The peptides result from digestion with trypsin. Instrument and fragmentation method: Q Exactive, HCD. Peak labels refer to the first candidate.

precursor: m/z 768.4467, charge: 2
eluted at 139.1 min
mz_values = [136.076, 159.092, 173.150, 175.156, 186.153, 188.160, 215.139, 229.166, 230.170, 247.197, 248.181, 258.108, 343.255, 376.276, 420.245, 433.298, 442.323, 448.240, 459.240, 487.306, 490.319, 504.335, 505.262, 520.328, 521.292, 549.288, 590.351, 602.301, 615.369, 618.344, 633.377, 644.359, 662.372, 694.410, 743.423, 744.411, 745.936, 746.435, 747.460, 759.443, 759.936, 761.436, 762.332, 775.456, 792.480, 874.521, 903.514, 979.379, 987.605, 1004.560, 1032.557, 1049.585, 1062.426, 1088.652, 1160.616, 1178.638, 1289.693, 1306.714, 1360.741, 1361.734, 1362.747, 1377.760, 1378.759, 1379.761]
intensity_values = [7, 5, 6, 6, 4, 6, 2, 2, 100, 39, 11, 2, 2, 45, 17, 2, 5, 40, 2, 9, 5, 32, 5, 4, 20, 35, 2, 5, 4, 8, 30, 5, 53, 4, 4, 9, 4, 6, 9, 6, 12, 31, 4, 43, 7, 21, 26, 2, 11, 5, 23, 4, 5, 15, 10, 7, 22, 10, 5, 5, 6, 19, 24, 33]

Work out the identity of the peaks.
intact tag 230.170, b3 662.372, y1 376.276, b4 775.456, b1 448.240, b2 549.288, y2 504.335, y4 761.436, y3 633.377, b5 903.514, b6 1032.557, y5 874.521, a2 521.292, a1 420.245, y7 1088.652, precursor-NH3²⁺ 759.936, y6 987.605, b7 1160.616, y4-NH3 744.411, a4 747.460, y2-NH3 487.306, precursor-H2O²⁺ 759.443, imm. W 159.092, b3-H2O 644.359, a6 1004.560, y3-H2O 615.369, y4-H2O 743.423, internal QE 258.108, internal TL 215.139

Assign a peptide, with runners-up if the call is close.
[TMT6plex]-W[Dioxidation]TLLQEQK[TMT6plex] (confidence 0.90)

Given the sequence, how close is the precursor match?
Using the theoretical m/z of 768.4453, one obtains an error of +1.8 ppm.

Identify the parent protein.
Keratin, type II cytoskeletal 7 (KRT7, P08729), residues 123 to 130.

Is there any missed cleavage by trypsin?
No, none.